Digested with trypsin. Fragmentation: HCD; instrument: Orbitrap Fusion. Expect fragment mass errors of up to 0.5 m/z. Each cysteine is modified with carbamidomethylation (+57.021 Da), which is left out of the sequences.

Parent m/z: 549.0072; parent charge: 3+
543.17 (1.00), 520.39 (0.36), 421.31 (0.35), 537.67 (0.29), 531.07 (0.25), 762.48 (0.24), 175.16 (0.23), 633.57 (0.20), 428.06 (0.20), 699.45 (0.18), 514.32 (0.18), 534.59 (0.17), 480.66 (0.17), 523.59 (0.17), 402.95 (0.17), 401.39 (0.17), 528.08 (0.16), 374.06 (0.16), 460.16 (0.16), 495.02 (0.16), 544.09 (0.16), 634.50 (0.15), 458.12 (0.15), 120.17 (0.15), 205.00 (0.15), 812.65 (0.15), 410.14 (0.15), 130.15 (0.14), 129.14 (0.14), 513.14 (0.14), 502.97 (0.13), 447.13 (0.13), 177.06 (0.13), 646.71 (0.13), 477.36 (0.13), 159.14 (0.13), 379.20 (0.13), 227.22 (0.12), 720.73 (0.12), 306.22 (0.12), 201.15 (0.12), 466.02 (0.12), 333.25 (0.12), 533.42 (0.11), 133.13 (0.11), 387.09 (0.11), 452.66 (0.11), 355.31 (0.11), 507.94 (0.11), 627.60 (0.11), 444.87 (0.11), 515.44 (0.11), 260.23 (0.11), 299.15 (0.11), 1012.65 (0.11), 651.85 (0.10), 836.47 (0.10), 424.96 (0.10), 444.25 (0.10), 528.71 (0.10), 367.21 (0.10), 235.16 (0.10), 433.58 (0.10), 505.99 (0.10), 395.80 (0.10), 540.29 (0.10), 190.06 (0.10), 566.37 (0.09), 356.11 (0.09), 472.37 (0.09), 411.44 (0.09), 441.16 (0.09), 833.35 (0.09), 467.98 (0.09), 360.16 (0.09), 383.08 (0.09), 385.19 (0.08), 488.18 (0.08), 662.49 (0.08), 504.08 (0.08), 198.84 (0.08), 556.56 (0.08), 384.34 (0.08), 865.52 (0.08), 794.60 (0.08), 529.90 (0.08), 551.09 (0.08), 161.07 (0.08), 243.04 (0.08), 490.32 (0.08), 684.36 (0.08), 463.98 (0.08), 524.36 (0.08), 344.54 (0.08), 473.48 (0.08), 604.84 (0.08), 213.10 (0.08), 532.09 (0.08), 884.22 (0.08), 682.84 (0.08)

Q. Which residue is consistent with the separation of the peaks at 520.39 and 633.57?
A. Measured gap 113.18 versus residue mass 113.08: a match to leucine or isoleucine (L/I).

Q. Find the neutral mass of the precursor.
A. Take the m/z, subtract 1.00728, multiply what remains by 3, and you get 1644.000 Da.

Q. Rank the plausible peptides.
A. KITSIVGLAEIVFVR (confidence 0.99)

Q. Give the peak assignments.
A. 120.17: Imm-F; 175.16: y1; 421.31: y3; 520.39: y4; 543.17: precursor-H2O³⁺; 633.57: y5; 651.85: y12²⁺; 699.45: b7; 762.48: y6; 794.60: b8-H2O; 812.65: b8; 1012.65: b10